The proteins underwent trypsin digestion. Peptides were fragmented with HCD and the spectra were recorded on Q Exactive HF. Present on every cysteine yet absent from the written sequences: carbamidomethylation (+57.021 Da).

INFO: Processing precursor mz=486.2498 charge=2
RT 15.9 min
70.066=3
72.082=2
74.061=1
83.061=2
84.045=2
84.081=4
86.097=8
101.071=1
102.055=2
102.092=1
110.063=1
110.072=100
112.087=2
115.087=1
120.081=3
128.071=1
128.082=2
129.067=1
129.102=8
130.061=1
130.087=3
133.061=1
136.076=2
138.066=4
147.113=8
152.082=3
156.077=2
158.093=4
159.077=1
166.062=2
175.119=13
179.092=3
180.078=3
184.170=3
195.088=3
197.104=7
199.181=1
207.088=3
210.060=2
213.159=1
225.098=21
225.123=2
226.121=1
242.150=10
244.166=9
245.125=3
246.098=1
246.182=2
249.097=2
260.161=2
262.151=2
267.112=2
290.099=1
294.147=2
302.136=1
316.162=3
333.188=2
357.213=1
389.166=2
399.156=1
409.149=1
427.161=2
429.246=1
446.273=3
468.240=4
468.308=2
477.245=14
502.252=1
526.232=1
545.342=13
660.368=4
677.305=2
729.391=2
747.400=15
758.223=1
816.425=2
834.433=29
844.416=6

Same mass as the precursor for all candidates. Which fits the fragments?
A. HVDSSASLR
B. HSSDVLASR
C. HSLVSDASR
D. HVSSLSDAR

(B)
Matched b and y ions per candidate: 4 for A, 11 for B, 6 for C and 2 for D.

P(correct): 0.99
Peak assignments: 175.119 [y1], 262.151 [y2], 333.188 [y3], 446.273 [y4], 545.342 [y5], 660.368 [y6], 747.400 [y7], 834.433 [y8], 225.098 [b2], 427.161 [b4], 526.232 [b5], 158.093 [y1-NH3], 245.125 [y2-NH3], 316.162 [y3-NH3], 429.246 [y4-NH3], 729.391 [y7-H2O], 816.425 [y8-H2O], 207.088 [b2-H2O], 409.149 [b4-H2O], 197.104 [a2], 477.245 [precursor-H2O²⁺], 159.077 [int(AS)], 213.159 [int(VL)], 290.099 [int(SSD)], 302.136 [int(SDV)], 389.166 [int(SSDV)], 72.082 [Imm-V], 86.097 [Imm-L/I], 110.072 [Imm-H], 112.087 [Imm-R-NH3]